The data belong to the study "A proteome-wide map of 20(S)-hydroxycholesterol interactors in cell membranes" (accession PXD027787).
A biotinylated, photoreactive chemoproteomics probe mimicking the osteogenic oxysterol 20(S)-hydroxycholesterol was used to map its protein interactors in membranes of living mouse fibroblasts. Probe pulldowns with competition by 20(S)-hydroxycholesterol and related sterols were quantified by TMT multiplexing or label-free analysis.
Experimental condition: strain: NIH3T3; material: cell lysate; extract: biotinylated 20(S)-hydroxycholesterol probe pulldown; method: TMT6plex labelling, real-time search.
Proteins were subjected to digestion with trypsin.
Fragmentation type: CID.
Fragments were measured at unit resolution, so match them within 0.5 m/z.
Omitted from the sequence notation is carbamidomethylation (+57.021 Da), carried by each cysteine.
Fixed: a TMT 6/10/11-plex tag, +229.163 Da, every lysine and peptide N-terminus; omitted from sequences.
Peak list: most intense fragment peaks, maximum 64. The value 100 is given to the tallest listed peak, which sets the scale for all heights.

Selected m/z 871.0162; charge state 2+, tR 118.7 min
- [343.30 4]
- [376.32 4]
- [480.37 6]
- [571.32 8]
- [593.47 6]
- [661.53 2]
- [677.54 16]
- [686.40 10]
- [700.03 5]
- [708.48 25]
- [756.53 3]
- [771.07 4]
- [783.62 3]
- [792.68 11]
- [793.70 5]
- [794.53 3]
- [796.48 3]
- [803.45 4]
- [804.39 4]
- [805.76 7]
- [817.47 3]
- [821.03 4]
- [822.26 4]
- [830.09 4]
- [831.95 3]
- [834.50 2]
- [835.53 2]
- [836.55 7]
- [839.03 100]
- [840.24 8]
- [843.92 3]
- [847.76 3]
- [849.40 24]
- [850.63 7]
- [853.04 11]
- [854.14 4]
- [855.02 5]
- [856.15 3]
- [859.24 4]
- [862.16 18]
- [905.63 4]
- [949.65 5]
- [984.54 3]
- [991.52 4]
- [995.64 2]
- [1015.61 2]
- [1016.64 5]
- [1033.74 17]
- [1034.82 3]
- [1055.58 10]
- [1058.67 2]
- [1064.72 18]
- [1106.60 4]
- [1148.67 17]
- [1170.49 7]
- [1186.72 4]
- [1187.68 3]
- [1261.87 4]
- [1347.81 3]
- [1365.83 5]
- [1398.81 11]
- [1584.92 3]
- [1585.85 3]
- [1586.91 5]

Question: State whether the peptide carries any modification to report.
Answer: No, none.

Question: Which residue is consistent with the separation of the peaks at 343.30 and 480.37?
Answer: A residue mass of 137.06, that of histidine (H), matches the observed gap of 137.07.

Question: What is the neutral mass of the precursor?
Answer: 1740.018 Da = 2 × (m/z − 1.00728).

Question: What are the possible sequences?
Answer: LHIDQIDSTLK
Posterior probability: 0.99
Runners-up: none in contention

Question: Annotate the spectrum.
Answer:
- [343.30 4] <b1>
- [376.32 4] <y1>
- [480.37 6] <b2>
- [571.32 8] <?>
- [593.47 6] <b3>
- [661.53 2] <?>
- [677.54 16] <y4>
- [686.40 10] <?>
- [700.03 5] <y10++>
- [708.48 25] <b4>
- [756.53 3] <?>
- [771.07 4] <?>
- [783.62 3] <?>
- [792.68 11] <y5>
- [793.70 5] <y5 iso1>
- [794.53 3] <?>
- [796.48 3] <?>
- [803.45 4] <?>
- [804.39 4] <?>
- [805.76 7] <?>
- [817.47 3] <?>
- [821.03 4] <?>
- [822.26 4] <?>
- [830.09 4] <?>
- [831.95 3] <?>
- [834.50 2] <?>
- [835.53 2] <?>
- [836.55 7] <b5>
- [839.03 100] <?>
- [840.24 8] <?>
- [843.92 3] <?>
- [847.76 3] <?>
- [849.40 24] <?>
- [850.63 7] <?>
- [853.04 11] <?>
- [854.14 4] <?>
- [855.02 5] <?>
- [856.15 3] <?>
- [859.24 4] <?>
- [862.16 18] <parent-H2O++>
- [905.63 4] <y6>
- [949.65 5] <b6>
- [984.54 3] <?>
- [991.52 4] <?>
- [995.64 2] <?>
- [1015.61 2] <y7-H2O>
- [1016.64 5] <y7-NH3>
- [1033.74 17] <y7>
- [1034.82 3] <y7 iso1>
- [1055.58 10] <?>
- [1058.67 2] <?>
- [1064.72 18] <b7>
- [1106.60 4] <?>
- [1148.67 17] <y8>
- [1170.49 7] <?>
- [1186.72 4] <?>
- [1187.68 3] <?>
- [1261.87 4] <y9>
- [1347.81 3] <b10-H2O>
- [1365.83 5] <b10>
- [1398.81 11] <y10>
- [1584.92 3] <?>
- [1585.85 3] <?>
- [1586.91 5] <?>

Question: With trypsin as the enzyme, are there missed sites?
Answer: None were missed.